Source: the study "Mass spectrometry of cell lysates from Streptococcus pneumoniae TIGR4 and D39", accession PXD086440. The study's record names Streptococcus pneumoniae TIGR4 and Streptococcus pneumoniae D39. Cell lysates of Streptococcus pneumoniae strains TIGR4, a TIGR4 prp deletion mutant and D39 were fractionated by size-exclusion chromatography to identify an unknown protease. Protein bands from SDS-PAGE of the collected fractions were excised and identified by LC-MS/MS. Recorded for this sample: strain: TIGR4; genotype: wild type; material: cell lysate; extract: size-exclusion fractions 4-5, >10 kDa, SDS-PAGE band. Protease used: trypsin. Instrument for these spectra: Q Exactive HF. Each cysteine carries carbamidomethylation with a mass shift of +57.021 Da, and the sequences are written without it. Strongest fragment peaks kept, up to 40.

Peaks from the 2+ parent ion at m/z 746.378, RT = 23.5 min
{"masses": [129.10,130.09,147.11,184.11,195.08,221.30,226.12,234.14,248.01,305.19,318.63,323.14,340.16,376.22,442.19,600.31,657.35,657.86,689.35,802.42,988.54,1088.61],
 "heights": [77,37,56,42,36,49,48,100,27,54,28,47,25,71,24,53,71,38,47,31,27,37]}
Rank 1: NPQTGKEM[+15.9949]TIAASK
ID confidence: fairly high
PTMs: oxidation on M8
Formula: C61H106N18O23S
Matched intensity: 65%
Bond coverage: 6 of 13
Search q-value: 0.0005
Protein: DNA-binding protein HU (hup, A0A0H2ZMW4)
Species: Streptococcus pneumoniae
Precursor neutral mass: 1490.741 Da
Order taken from the database: P2-Q3, T4-I10
Peak annotations: 234.14 y2 | 129.10 y1-H2O | 376.22 y4 | 147.11 y1 | 305.19 y3 | 226.12 internal PQ | 323.14 b3-NH3 | 689.35 y13++ | 184.11 a2 | 130.09 y1-NH3 | 195.08 b2-NH3 | 802.42 y8-CH4SO | 340.16 b3